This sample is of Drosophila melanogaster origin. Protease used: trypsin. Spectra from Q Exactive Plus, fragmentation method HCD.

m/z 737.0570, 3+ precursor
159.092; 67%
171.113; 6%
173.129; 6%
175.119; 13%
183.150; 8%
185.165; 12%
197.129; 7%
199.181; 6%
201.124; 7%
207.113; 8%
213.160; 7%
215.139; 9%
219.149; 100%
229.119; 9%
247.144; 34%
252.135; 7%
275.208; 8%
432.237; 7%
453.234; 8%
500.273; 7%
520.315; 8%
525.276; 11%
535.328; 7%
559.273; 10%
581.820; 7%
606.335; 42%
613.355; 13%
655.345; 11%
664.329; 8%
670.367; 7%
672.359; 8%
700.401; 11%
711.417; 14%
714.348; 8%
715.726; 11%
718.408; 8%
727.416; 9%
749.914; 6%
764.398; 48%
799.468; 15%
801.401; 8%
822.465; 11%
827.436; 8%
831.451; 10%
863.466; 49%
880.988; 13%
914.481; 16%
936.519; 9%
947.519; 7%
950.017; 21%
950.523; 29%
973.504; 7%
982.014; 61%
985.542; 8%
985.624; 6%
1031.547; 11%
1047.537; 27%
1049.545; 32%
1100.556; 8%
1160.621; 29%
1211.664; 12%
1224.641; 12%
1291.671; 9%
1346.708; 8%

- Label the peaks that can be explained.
  219.149: a2
159.092: immonium W
982.014: y16^2
863.466: y7
764.398: y6
247.144: b2
1049.545: y8
1160.621: b10
950.523: y16-CH4SO^2+i
1047.537: b9
950.017: y16-CH4SO^2
799.468: y7-CH4SO
880.988: y14^2
525.276: y8^2
700.401: y6-CH4SO
1031.547: y17^2
715.726: precursor-CH4SO^3
831.451: y13^2
1291.671: y10
275.208: y2
1346.708: b11
985.542: y8-CH4SO
581.820: y9^2
432.237: y7^2
973.504: y16-NH3^2
500.273: KELE internal
535.328: y4

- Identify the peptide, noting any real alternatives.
  FVSDVKELELWVNDM(+15.99)IKK
Match probability: 99%
Other contenders: none

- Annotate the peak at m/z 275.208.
  The peak at m/z 275.208 is assigned to y2, which represents the last 2 residues (KK), charge 1+.

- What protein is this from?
  Karst, isoform E (kst, A8JNJ6), residues 2623 to 2640.